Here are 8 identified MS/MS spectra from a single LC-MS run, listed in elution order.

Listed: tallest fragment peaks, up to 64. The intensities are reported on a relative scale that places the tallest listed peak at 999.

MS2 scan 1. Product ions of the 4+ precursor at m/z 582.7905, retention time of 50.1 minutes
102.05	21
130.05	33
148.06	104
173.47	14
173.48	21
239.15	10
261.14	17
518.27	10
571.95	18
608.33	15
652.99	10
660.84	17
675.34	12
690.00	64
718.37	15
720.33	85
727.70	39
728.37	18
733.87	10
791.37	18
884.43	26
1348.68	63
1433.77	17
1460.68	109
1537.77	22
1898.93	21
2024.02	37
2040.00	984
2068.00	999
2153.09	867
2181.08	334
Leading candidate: VRFDSDAASPREEPRAPWIE
Confidence: high
Error: +1.5 ppm | Intensity explained: 94% | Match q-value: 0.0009 | Species: Homo sapiens | Observed mass: 2327.133 Da
Ions assigned: 102.05 imm E | 130.05 y1-H2O+ | 148.06 y1+ | 239.15 b2-NH3+ | 261.14 y2+ | 518.27 b4+ | 571.95 b15+++ | 608.33 internal-PRAPW | 690.00 b18+++ | 720.33 b6+ | 727.70 b19+++ | 733.87 y12++ | 791.37 b7+ | 884.43 b16-NH3++ | 1460.68 b13+ | 1537.77 y13+ | 2040.00 a18+ | 2068.00 b18+ | 2153.09 a19+ | 2181.08 b19+

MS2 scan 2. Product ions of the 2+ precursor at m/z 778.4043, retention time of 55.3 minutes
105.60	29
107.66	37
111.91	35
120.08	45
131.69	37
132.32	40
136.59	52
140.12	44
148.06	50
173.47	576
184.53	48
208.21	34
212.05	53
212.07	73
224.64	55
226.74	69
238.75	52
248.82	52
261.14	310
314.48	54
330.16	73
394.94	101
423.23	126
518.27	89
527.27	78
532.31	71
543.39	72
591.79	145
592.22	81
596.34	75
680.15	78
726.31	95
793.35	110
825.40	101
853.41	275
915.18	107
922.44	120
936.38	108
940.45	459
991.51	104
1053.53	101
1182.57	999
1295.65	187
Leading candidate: VSHVSTGGGASLELLE
Confidence: high
Error: +3.3 ppm | Intensity explained: 55% | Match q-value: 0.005 | Observed mass: 1554.794 Da
Ions assigned: 148.06 y1+ | 261.14 y2+ | 330.16 internal-SLE | 423.23 b4+ | 518.27 b12-H2O++ | 527.27 b12++ | 591.79 b13++ | 853.41 b10+ | 922.44 b11-H2O+ | 940.45 b11+ | 1053.53 b12+ | 1182.57 b13+ | 1295.65 b14+

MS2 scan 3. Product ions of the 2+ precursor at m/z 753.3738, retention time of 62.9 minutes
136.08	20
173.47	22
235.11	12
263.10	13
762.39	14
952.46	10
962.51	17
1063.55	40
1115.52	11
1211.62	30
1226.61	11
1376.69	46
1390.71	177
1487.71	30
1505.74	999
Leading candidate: DFYTSITRARFE
Confidence: high
Error: +1.3 ppm | Intensity explained: 92% | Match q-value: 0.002 | Observed mass: 1504.733 Da
Ions assigned: 136.08 imm Y | 235.11 a2+ | 263.10 b2+ | 762.39 y6-NH3+ | 962.51 y8-NH3+ | 1063.55 y9-NH3+ | 1211.62 b10+ | 1226.61 y10-NH3+ | 1390.71 y11+ | 1505.74 precursor+

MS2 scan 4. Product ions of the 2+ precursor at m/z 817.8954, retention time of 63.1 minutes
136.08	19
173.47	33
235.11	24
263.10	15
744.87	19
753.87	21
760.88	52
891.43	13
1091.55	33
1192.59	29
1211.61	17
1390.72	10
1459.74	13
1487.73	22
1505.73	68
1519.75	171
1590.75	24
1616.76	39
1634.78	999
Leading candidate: DFYTSITRARFEE
Confidence: high
Error: +1.6 ppm | Intensity explained: 84% | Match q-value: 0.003 | Observed mass: 1633.776 Da
Ions assigned: 136.08 imm Y | 235.11 a2+ | 263.10 b2+ | 891.43 y7-NH3+ | 1091.55 y9-NH3+ | 1192.59 y10-NH3+ | 1211.61 b10+ | 1459.74 a12+ | 1487.73 b12+ | 1519.75 y12+ | 1634.78 precursor+

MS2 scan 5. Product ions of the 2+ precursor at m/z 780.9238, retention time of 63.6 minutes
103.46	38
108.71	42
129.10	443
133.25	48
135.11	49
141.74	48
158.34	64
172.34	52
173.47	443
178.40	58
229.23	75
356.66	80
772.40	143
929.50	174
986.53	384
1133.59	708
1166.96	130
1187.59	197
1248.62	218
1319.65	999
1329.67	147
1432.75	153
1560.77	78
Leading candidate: KIADFGLARVIEDN
Confidence: high
Error: +1.5 ppm | Intensity explained: 58% | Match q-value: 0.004 | Observed mass: 1559.833 Da
Ions assigned: 772.40 precursor-NH3++ | 929.50 y8+ | 986.53 y9+ | 1133.59 y10+ | 1248.62 y11+ | 1319.65 y12+ | 1432.75 y13+

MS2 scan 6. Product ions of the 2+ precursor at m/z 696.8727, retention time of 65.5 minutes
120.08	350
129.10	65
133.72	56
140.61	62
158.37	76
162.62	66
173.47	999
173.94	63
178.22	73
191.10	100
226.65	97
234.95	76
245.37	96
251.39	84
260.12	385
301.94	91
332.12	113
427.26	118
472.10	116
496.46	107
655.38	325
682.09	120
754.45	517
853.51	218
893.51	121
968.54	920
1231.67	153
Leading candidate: AAGDKLVVVDFSAT
Confidence: high
Error: +0.9 ppm | Intensity explained: 53% | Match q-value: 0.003 | Species: Homo sapiens | Observed mass: 1391.731 Da
Ions assigned: 120.08 imm F | 191.10 y2+ | 260.12 y3-H2O+ | 427.26 b9++ | 655.38 b7+ | 754.45 b8+ | 853.51 b9+ | 968.54 b10+

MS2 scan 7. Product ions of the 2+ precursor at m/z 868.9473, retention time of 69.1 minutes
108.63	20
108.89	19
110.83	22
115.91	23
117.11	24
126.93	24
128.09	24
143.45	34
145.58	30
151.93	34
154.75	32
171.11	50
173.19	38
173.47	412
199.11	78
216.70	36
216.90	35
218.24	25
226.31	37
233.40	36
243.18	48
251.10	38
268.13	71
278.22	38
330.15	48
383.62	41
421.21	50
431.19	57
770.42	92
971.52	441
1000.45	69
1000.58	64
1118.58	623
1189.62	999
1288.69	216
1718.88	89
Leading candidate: TPSYVAFTPEGERLIG
Confidence: high
Error: +1.1 ppm | Intensity explained: 65% | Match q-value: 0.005 | Species: Homo sapiens | Observed mass: 1735.880 Da
Ions assigned: 171.11 a2+ | 199.11 b2+ | 251.10 internal-SY | 268.13 b3-H2O+ | 421.21 internal-SYVA | 431.19 b4-H2O+ | 971.52 y9+ | 1118.58 y10+ | 1189.62 y11+ | 1288.69 y12+

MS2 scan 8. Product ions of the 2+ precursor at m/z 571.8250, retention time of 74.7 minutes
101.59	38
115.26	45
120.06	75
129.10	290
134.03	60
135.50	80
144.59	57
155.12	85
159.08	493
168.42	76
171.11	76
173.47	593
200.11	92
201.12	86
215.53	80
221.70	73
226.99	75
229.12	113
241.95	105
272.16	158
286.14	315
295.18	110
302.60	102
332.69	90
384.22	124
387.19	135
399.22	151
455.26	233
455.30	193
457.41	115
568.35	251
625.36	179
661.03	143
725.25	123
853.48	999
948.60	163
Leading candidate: [Acetyl]-AKAAAIGIDLGT
Confidence: very high
Error: +1.0 ppm | Intensity explained: 57% | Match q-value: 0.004 | Species: Homo sapiens | Observed mass: 1141.635 Da
Ions assigned: 120.06 y1+ | 159.08 y2-H2O+ | 171.11 internal-IG | 201.12 internal-ID-CO | 229.12 internal-ID | 272.16 y3-H2O+ | 286.14 internal-GID | 295.18 b3-H2O+ | 384.22 b4+ | 387.19 y4-H2O+ | 399.22 internal-IGID | 455.26 b5+ | 568.35 b6+ | 625.36 b7+ | 853.48 b9+

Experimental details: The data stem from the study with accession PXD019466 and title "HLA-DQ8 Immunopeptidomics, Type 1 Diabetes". The origin of the sample is Homo sapiens. Cells lysed, HLA-DQ purified with anti-DQ antibody (SPV-L3), peptides eluted with acetic acid, RP-HPLC fractionated, concatenated fractions analysed by nanoLC on Orbitrap Fusion, data-dependent acquisition. Sample conditions: material: B lymphoblastoid cells (EBV-transformed), HLA-DQ8 immunopurified peptides; extract: anti-HLA-DQ immunoaffinity, acid elution. Protease digestion: not performed. Data acquired on Orbitrap Fusion.